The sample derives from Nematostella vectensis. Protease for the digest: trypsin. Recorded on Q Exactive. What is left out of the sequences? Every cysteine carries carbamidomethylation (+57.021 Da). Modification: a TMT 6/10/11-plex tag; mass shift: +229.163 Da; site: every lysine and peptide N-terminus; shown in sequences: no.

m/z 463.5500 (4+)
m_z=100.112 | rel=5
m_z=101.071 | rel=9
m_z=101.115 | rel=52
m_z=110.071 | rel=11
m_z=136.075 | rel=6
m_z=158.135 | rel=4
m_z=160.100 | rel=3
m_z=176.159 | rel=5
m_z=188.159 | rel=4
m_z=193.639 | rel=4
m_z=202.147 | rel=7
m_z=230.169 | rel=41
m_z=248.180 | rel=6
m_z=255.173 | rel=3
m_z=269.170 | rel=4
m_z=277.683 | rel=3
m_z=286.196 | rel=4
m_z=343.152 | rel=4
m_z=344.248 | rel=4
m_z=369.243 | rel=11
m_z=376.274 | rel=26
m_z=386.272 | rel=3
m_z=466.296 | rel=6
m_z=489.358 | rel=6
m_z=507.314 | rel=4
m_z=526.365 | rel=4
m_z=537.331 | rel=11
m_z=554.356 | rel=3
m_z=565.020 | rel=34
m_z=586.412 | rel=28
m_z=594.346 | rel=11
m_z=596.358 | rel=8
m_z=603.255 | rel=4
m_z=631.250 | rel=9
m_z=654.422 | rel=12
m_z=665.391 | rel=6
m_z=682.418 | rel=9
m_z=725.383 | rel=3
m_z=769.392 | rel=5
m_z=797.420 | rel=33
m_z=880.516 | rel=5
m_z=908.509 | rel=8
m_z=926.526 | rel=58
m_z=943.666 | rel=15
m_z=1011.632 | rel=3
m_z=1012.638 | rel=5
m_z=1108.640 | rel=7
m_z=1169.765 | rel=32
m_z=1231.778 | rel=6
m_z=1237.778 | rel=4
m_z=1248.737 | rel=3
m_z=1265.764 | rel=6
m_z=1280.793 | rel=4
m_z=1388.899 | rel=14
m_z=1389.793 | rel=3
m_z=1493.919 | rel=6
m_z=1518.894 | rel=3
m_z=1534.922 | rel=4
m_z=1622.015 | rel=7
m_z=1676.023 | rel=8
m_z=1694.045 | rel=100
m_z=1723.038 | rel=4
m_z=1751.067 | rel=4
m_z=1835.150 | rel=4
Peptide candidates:
#1 RPAQPEKPLK	0.99
Modifications: only the fixed ones; Explained intensity: 35%; Observed mass: 1850.171 Da; Residues whose order the peaks leave open: P2-A3, P5-E6
Explained peaks: 376.274 -> y1, 489.358 -> y2, 586.412 -> y3, 943.666 -> y4, 1169.765 -> y6, 386.272 -> b1, 193.639 -> b1++, 554.356 -> b3, 277.683 -> b3++, 682.418 -> b4, 908.509 -> b6, 1265.764 -> b7, 1280.793 -> y7-NH3, 466.296 -> b2-NH3, 537.331 -> b3-NH3, 269.170 -> b3-NH3++, 665.391 -> b4-NH3, 1248.737 -> b7-NH3, 526.365 -> a3, 654.422 -> a4, 880.516 -> a6, 1237.778 -> a7, 101.071 -> imm Q, 230.169 -> whole tag